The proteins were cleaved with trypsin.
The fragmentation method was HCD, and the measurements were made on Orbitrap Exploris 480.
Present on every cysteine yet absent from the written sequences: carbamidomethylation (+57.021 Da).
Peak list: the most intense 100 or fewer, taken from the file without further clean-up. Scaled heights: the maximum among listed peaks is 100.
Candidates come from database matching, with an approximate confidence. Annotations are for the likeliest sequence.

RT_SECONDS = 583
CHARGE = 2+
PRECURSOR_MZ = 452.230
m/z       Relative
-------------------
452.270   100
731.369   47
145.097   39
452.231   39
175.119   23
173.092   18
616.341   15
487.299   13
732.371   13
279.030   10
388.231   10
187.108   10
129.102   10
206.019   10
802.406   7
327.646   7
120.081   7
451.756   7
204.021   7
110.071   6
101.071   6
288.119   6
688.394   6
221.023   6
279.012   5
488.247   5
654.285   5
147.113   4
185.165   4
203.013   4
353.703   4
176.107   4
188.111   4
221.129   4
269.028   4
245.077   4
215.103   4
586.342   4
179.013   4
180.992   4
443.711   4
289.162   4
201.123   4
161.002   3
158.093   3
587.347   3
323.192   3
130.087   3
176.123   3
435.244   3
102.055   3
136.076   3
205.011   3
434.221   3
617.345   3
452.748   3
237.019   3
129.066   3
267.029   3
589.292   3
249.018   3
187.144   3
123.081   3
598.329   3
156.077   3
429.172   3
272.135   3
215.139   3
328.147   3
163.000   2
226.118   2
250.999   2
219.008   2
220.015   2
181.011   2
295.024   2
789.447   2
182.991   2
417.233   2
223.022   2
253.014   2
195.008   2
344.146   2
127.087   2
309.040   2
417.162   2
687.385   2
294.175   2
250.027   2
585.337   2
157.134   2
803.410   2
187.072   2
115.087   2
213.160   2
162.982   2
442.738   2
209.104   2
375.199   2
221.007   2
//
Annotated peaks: 175.119 is y1 +R | 289.162 is y2 +N | 388.231 is y3 +V | 487.299 is y4 +V | 616.341 is y5 +E | 731.369 is y6 +D | 802.406 is y7 +A | 173.092 is b2 +TA | 288.119 is b3 +D | 417.162 is b4 +E | 158.093 is y1-NH3 | 272.135 is y2-NH3 | 598.329 is y5-H2O | 145.097 is a2 | 452.231 is parent^2 | 187.072 is internal AD | 245.077 is internal DE | 344.146 is internal DEV | 102.055 is Imm-E | 176.123 is y1 isotope | 617.345 is y5 isotope | 732.371 is y6 isotope | 803.410 is y7 isotope
Candidates, best first:
- TADEVVNR 0.99
Formula: C36H62N12O15 | Matched intensity: 41% | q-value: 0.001 | Stretches of unproven order: none